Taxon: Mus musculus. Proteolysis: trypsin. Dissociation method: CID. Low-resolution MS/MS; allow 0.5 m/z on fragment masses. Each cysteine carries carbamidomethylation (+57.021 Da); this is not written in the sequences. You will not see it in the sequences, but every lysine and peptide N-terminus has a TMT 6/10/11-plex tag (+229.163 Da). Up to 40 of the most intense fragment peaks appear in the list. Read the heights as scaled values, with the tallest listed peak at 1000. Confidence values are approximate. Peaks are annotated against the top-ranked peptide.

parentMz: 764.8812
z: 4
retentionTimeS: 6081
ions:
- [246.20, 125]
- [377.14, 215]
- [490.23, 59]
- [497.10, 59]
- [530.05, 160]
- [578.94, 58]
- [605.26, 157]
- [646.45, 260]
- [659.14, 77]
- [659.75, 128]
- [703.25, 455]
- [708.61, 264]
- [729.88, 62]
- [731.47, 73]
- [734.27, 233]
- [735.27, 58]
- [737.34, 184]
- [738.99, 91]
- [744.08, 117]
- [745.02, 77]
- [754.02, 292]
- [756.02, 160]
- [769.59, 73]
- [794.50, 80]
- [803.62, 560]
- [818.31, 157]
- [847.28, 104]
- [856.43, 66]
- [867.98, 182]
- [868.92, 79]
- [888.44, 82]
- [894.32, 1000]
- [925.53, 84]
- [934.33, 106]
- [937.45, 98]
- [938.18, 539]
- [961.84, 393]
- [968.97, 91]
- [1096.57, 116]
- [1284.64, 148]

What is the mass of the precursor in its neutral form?
Mass (neutral) 3055.496 Da, computed as (m/z − 1.00728) × 4.

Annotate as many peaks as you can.
y2 at 246.20; y3 at 377.14; y4 at 490.23; y5 at 605.26; y6 at 734.27; y7 at 847.28; y8 at 934.33; b9(2+) at 703.25; b10(2+) at 754.02; b11(2+) at 803.62; b12(2+) at 867.98; b13(2+) at 925.53; b14(2+) at 968.97; b17-H2O(2+) at 1096.57; y6 isotope at 735.27

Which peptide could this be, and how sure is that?
KTEDSASEVTVEDSGESLEDLMAR
How sure: 99%

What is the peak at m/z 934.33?
Peak at m/z 934.33, assigned y8: the last 8 residues (SLEDLMAR), charge 1+.

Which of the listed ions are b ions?
b9, b10, b11, b12, b13 and b14.

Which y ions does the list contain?
y2, y3, y4, y5, y6, y7 and y8.